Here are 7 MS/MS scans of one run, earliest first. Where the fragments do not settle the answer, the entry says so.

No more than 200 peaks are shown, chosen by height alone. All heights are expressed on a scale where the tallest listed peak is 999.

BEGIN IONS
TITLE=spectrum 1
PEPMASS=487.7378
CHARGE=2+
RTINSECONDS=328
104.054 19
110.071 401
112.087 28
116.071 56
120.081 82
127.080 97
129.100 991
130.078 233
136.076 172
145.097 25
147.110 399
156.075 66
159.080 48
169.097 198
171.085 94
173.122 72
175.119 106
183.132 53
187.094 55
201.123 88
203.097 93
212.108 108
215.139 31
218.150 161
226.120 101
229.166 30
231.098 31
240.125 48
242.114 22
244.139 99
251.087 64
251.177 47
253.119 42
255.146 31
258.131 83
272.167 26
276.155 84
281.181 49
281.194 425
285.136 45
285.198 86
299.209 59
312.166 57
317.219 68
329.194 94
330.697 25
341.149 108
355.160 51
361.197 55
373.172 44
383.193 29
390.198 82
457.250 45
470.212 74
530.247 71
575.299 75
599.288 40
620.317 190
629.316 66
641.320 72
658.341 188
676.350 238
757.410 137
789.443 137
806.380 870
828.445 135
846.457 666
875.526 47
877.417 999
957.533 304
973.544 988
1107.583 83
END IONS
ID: PAGEYQGPR (99%)
Elemental formula: C42H63N13O14
Calculated mass: 973.4617 Da
Matched intensity: 27%
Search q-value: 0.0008
Observed mass: 973.461 Da
Peak annotations: 175.119 y1; 329.194 y3; 457.250 y4; 620.317 y5; 806.380 y7; 877.417 y8; 169.097 b2; 226.120 b3; 355.160 b4; 255.146 y2-NH3; 312.166 y3-NH3; 112.087 imm R-NH3; 136.076 imm Y

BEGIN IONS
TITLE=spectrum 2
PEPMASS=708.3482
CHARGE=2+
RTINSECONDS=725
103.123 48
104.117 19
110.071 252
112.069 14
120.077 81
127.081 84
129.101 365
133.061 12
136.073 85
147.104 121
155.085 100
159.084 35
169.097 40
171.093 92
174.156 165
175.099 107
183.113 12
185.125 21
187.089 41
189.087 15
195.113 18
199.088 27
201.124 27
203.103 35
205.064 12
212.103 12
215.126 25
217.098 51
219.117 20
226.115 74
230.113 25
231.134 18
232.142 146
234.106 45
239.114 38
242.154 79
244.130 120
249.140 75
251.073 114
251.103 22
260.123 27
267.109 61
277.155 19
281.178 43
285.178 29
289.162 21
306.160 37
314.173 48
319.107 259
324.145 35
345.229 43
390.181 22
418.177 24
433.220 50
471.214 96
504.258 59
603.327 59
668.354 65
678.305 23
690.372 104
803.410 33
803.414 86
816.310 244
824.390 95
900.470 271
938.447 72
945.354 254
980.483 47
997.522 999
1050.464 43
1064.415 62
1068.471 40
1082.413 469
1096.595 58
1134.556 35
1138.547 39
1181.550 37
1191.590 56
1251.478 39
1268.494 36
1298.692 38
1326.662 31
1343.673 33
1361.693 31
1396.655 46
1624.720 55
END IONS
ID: NGM[+15.9949]VPPPQQFAGR at M+1 (65%); or other (35%)
Observed mass: 1414.682 Da (M+1 peak)
Peak annotations: 232.142 y2; 803.414 y7; 900.470 y8; 997.522 y9; 1096.595 y10; 319.107 b3; 418.177 b4; 433.220 y4-NH3; 390.181 a4

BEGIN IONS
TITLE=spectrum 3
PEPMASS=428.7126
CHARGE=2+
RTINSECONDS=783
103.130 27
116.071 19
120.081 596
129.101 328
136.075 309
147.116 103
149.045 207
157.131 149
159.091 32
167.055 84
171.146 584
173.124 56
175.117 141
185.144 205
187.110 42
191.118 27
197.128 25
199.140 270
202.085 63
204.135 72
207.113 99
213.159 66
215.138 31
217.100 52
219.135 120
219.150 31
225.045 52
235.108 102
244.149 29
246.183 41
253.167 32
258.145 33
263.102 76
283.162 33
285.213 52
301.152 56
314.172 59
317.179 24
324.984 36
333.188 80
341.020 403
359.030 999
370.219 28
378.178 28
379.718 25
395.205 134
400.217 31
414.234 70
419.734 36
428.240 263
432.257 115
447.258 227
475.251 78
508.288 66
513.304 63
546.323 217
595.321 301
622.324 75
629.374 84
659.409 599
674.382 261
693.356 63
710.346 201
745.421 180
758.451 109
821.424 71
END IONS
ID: YAFN[+0.9840]GVGK (60%); or other (40%)
Observed mass: 855.411 Da
Peak annotations: 204.135 y2; 475.251 y5; 622.324 y6; 693.356 y7; 235.108 b2; 129.101 y1-H2O; 187.110 y2-NH3; 217.100 b2-H2O; 207.113 a2; 120.081 imm F; 136.075 imm Y

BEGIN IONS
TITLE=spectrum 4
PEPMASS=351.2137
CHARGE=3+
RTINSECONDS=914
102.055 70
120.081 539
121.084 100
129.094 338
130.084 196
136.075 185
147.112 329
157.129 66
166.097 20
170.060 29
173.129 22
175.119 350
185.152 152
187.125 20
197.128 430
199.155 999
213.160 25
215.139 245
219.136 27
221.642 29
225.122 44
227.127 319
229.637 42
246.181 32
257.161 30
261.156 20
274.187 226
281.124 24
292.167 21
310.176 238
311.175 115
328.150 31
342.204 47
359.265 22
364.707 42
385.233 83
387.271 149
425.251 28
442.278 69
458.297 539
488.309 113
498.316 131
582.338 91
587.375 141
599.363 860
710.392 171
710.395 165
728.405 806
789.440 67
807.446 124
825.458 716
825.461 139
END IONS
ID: LVEVPAAPVR at M+1 (15%); or TTFVRSIVK at M+1 (10%); or other (75%)
Different peptides fit this precursor.
Observed mass: 1050.619 Da (M+1 peak)
Peak annotations for the leading candidate: 175.119 y1; 274.187 y2; 442.278 y4; 221.642 y4(2+); 257.161 y5(2+); 213.160 b2; 342.204 b3; 425.251 y4-NH3; 102.055 imm E

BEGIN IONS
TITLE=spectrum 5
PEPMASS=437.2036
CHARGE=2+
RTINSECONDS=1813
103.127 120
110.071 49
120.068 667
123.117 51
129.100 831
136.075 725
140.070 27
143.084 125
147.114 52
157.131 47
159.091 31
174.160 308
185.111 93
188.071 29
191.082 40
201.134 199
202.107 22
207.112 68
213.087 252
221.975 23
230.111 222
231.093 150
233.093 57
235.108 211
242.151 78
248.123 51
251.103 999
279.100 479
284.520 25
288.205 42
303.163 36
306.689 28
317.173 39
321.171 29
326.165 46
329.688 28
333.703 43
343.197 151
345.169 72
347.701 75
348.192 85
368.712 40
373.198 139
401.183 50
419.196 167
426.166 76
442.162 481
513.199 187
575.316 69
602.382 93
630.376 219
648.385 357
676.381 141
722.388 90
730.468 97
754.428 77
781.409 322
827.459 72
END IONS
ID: DYYALQT (95%)
Elemental formula: C40H56N8O14
Calculated mass: 872.3916 Da
Matched intensity: 49%
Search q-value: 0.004
Observed mass: 872.393 Da
Peptide ends: one end was not made by the enzyme
Peak annotations: 120.068 y1; 248.123 y2; 279.100 b2; 442.162 b3; 513.199 b4; 230.111 y2-H2O; 231.093 y2-NH3; 343.197 y3-H2O; 251.103 a2; 207.112 internal-YA-CO; 235.108 internal-YA; 242.151 internal-LQ; 348.192 internal-YAL; 136.075 imm Y

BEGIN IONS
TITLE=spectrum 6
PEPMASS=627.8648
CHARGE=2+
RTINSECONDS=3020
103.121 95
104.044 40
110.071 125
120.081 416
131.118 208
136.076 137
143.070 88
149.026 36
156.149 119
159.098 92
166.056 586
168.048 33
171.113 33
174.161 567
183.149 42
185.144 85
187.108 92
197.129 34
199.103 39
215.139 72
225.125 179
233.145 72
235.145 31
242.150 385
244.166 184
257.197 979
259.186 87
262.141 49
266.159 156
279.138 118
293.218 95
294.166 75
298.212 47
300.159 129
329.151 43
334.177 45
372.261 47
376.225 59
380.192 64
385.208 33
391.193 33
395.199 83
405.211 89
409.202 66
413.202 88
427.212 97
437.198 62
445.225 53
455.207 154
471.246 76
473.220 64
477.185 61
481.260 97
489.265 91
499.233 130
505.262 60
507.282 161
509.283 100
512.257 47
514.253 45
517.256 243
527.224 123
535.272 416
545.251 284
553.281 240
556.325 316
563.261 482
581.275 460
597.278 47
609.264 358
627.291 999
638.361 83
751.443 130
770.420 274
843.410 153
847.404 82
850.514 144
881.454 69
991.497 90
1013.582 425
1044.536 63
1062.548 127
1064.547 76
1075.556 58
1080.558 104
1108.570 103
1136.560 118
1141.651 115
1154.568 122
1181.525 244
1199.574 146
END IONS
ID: IQYVLEHKPK (99%)
Elemental formula: C59H95N15O15
Calculated mass: 1253.7132 Da
Matched intensity: 15%
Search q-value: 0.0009
Observed mass: 1253.715 Da
Peptide ends: one end was not made by the enzyme
Peak annotations: 244.166 y2; 372.261 y3; 638.361 y5; 751.443 y6; 376.225 y6(2+); 850.514 y7; 1013.582 y8; 1141.651 y9; 242.150 b2; 405.211 b3; 225.125 b2-NH3; 110.071 imm H; 136.076 imm Y

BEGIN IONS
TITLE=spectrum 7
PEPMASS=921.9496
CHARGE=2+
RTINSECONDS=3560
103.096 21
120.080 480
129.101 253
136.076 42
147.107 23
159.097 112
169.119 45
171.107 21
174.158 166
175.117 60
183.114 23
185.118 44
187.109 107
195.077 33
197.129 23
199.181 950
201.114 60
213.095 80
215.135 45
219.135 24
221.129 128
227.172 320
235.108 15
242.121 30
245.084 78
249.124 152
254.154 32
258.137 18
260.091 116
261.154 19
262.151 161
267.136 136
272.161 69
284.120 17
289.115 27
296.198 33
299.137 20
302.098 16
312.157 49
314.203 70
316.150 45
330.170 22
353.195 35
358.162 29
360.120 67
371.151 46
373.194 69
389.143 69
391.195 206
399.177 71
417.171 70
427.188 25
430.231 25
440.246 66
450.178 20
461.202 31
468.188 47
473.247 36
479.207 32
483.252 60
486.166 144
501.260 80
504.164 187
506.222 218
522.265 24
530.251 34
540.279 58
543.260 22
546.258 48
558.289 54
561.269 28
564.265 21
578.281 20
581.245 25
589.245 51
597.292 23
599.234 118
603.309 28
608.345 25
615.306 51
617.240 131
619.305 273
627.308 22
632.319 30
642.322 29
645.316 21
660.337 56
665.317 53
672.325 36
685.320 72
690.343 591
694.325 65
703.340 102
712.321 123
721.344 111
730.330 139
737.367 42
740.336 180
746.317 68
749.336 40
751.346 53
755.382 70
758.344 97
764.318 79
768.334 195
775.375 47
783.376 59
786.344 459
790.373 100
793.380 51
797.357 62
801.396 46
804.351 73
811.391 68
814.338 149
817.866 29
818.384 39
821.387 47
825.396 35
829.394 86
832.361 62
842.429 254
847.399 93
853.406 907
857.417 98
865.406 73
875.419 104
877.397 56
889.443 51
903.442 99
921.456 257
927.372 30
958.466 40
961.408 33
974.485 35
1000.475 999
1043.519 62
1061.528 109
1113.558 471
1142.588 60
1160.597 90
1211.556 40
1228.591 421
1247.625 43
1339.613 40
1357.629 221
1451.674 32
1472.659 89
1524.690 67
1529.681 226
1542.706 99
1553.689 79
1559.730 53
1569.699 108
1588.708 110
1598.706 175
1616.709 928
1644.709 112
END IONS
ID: LISGDEDLFYALDESR (90%)
Elemental formula: C81H123N19O30
Calculated mass: 1841.8683 Da
Matched intensity: 47%
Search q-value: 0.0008
Observed mass: 1841.885 Da
Peak annotations: 175.117 y1; 262.151 y2; 391.195 y3; 506.222 y4; 619.305 y5; 690.343 y6; 853.406 y7; 1000.475 y8; 1113.558 y9; 1228.591 y10; 1357.629 y11; 1472.659 y12; 1529.681 y13; 1616.709 y14; 865.406 y15(2+); 615.306 b6; 730.330 b7; 672.325 y6-H2O; 1211.556 y10-NH3; 1339.613 y11-H2O; 1598.706 y14-H2O; 296.198 b3-H2O; 597.292 b6-H2O; 712.321 b7-H2O; 825.396 b8-H2O; 199.181 a2; 235.108 internal-YA; 302.098 internal-GDE; 358.162 internal-EDL; 120.080 imm F; 136.076 imm Y

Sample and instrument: The enzyme used for digestion was trypsin.